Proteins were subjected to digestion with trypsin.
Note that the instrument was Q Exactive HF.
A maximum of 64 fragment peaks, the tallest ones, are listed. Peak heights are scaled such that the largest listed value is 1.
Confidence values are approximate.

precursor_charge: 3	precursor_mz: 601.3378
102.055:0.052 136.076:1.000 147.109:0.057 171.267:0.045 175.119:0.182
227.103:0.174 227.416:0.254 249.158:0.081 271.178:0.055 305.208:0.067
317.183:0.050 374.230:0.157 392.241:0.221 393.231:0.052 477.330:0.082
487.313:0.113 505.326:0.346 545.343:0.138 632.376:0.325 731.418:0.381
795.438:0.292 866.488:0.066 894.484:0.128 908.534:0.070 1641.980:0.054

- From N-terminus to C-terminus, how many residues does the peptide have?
  A total of 13 residues.

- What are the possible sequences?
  {"[iTRAQ8plex]-SLPEYLYSSGLLR": "very high, 99%"}

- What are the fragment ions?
  m/z 175.119: y1
m/z 545.343: y5
m/z 632.376: y6
m/z 795.438: y7
m/z 908.534: y8
m/z 392.241: b1
m/z 505.326: b2
m/z 731.418: b4
m/z 894.484: b5
m/z 271.178: y2-NH3
m/z 487.313: b2-H2O
m/z 477.330: a2
m/z 866.488: a5
m/z 227.103: internal PE
m/z 102.055: Imm-E
m/z 136.076: Imm-Y

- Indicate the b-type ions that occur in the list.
  b1, b2, b4 and b5.

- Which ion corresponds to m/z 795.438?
  Ion y7 is the peak at m/z 795.438: the last 7 residues (YSSGLLR), charge 1+.

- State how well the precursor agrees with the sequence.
  The mass error is -0.7 ppm, as the calculated m/z is 601.3382.